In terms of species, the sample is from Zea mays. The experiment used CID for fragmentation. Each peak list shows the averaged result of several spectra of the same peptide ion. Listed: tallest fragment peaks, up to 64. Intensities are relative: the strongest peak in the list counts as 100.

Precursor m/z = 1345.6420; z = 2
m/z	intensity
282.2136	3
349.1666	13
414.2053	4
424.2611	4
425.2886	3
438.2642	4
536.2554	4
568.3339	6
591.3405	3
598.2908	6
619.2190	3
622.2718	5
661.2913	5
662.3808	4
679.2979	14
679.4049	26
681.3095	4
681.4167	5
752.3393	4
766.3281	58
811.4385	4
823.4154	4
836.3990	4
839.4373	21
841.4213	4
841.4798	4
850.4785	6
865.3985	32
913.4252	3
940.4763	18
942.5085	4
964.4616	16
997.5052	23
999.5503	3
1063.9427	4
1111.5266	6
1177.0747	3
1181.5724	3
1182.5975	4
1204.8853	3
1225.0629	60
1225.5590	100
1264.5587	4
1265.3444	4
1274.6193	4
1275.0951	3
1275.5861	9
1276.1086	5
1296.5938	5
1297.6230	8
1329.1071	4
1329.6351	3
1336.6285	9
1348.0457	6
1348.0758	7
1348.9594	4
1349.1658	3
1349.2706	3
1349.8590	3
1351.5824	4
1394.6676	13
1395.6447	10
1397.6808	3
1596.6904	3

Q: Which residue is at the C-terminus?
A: K, lysine.

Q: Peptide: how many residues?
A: A total of 26 residues.

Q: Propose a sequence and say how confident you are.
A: AAVPLNLC(cam)TGPSDPADFVVSGSWSDK [99%]

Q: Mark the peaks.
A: 1225.5590: y23^2 isotope, 1225.0629: y23^2, 766.3281: y7, 865.3985: y8, 679.4049: b7, 997.5052: b10, 839.4373: b8, 940.4763: b9, 964.4616: y9, 679.2979: y6, 349.1666: y3, 1394.6676: y13, 1336.6285: parent-H2O^2, 1297.6230: y12, 598.2908: internal PLNLC(cam), 1111.5266: y10, 622.2718: y5, 661.2913: y6-H2O, 1296.5938: b13, 438.2642: internal PLNL, 1274.6193: y24^2, 662.3808: b7-NH3, 811.4385: a8, 1181.5724: b12, 1596.6904: y15

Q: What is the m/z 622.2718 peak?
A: m/z 622.2718 is assigned as y5, that is, the last 5 residues (SWSDK), charge 1+.

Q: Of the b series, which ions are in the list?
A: b7, b8, b9, b10, b12 and b13.

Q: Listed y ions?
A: y3, y5, y6, y7, y8, y9, y10, y12, y13, y15, y23 and y24.